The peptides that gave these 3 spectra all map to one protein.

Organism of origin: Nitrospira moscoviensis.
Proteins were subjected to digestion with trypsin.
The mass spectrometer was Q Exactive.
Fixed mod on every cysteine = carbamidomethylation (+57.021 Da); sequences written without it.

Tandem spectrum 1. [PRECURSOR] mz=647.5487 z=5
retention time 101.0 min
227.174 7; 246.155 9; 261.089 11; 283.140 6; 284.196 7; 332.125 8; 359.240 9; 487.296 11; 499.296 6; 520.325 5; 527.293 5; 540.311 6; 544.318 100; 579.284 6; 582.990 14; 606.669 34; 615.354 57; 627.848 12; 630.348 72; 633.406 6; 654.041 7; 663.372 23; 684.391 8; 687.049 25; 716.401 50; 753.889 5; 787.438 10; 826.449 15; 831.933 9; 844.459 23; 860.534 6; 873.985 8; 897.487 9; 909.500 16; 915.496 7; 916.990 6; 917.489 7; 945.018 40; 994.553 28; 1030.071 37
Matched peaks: 246.155 -> y2, 359.240 -> y3, 487.296 -> y4, 544.318 -> y5, 615.354 -> y6, 716.401 -> y7, 787.438 -> y8, 844.459 -> y9, 915.496 -> y10, 227.174 -> b2, 284.196 -> b3, 520.325 -> b5, 633.406 -> b6, 860.534 -> b9, 499.296 -> b10^2, 627.848 -> b13^2, 684.391 -> b14^2, 873.985 -> b17^2, 582.990 -> b17^3, 909.500 -> b18^2, 606.669 -> b18^3, 945.018 -> b19^2, 630.348 -> b19^3, 994.553 -> b20^2, 663.372 -> b20^3, 1030.071 -> b21^2, 687.049 -> b21^3, 527.293 -> y5-NH3, 826.449 -> y9-H2O, 579.284 -> y12-H2O^2, 261.089 -> int ME, 332.125 -> int AME
Best candidate: ILGVHIVGAHAADLIHEAAVAMEAGATAGQLAR
Conf.: confident, 99%

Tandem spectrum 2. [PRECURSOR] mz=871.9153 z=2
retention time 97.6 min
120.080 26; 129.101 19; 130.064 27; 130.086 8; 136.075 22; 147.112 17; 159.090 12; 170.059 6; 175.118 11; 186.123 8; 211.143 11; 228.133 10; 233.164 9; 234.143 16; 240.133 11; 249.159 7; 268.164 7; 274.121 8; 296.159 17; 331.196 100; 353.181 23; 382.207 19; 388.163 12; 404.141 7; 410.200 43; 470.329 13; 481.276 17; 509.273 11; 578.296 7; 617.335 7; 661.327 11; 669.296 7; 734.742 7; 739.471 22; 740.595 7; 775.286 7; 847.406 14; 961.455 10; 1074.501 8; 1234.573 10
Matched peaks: 147.112 -> y1, 234.143 -> y2, 331.196 -> y3, 661.327 -> y6, 847.406 -> y7, 961.455 -> y8, 1234.573 -> y10, 296.159 -> b3, 353.181 -> b4, 410.200 -> b5, 509.273 -> b6, 669.296 -> b7, 129.101 -> y1-H2O, 130.086 -> y1-NH3, 268.164 -> a3, 382.207 -> a5, 481.276 -> a6, 211.143 -> int IP, 228.133 -> int LN, 274.121 -> int CL, 388.163 -> int CLN, 159.090 -> imm(W)
Best candidate: [Gln->pyro-Glu]-QALGGVCLNWGCIPSK
Conf.: confident, 99%

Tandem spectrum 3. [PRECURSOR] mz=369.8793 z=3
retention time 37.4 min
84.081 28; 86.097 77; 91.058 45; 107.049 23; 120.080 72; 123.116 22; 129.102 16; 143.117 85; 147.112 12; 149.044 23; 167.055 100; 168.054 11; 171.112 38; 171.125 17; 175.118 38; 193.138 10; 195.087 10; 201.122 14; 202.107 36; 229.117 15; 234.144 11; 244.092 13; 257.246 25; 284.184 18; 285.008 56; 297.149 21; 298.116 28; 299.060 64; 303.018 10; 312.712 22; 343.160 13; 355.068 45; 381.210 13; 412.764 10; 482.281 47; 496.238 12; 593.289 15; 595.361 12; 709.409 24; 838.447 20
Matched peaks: 175.118 -> y1, 482.281 -> y4, 595.361 -> y5, 709.409 -> y6, 838.447 -> y7, 171.112 -> b2, 381.210 -> b4-H2O, 496.238 -> b5-NH3, 143.117 -> a2, 343.160 -> int VEN, 86.097 -> imm(L/I)
Best candidate: VAVENILGHR
Conf.: confident, 99%

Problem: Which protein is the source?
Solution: Dihydrolipoyl dehydrogenase (lpd, A0A0K2GBB3).

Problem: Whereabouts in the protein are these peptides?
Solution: QALGGVCLNWGCIPSK (36-51), VAVENILGHR (326-335), ILGVHIVGAHAADLIHEAAVAMEAGATAGQLAR (412-444).

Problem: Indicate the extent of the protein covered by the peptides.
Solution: They cover 12% of the protein, 59 of its 477 residues.